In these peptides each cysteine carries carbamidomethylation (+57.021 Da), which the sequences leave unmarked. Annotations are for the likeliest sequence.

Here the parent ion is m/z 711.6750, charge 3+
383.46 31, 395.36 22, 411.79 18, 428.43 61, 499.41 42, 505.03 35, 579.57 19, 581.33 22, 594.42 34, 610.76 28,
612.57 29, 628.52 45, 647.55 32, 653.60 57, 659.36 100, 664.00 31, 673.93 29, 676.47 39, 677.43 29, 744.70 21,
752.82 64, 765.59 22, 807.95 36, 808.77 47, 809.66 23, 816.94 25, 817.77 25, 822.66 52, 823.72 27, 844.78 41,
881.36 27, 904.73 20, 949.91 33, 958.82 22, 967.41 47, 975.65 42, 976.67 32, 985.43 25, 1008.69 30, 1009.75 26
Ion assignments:
428.43	y_4
499.41	y_5
628.52	y_6
765.59	y_7
383.46	y_7++
822.66	y_8
411.79	y_8++
1008.69	y_10
505.03	y_10++
653.60	y_13++
752.82	y_15++
816.94	y_16++
881.36	y_17++
967.41	y_19++
744.70	b_15-H2O++
958.82	b_19++ or y_19-NH3++
823.72	y_8 M+1
Candidates, best first:
1. (ac)-ASGDKETPPAEGEGHEAPIAK: very likely
Elemental formula: C90H141N25O35
Calculated monoisotopic mass: 2132.0022 Da
Error: +0.5 ppm
Explained intensity: 45%
Cleavages seen: 11 of 20
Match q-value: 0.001
From protein: SH3 and PX domain-containing protein 2A (SH3PXD2A, Q5TCZ1)
Residues: 355-375
Protein's organism: Homo sapiens
Neutral mass: 2132.003 Da

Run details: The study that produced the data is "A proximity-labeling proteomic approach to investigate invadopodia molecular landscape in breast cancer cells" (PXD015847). The sample analysed here came from Homo sapiens. BioID proximity biotinylation was used to map the in-cell neighbours of the invadopodia protein Tks5 in MDA-MB-231 breast cancer cells seeded on gelatin. Biotinylated proteins captured from cells expressing full-length Tks5-BirA*, PX-domain-deleted Tks5-BirA* (short form, not localized to invadopodia) or BirA* alone were compared by label-free quantification, with biological duplicates each injected three times. The sample: strain: MDA-MB-231; material: cells; extract: avidin pulldown of biotinylated proteins. The protein sample was treated with trypsin for digestion. Instrument: LTQ Orbitrap Velos. Fragment masses are of low resolution, good to about 0.5 m/z.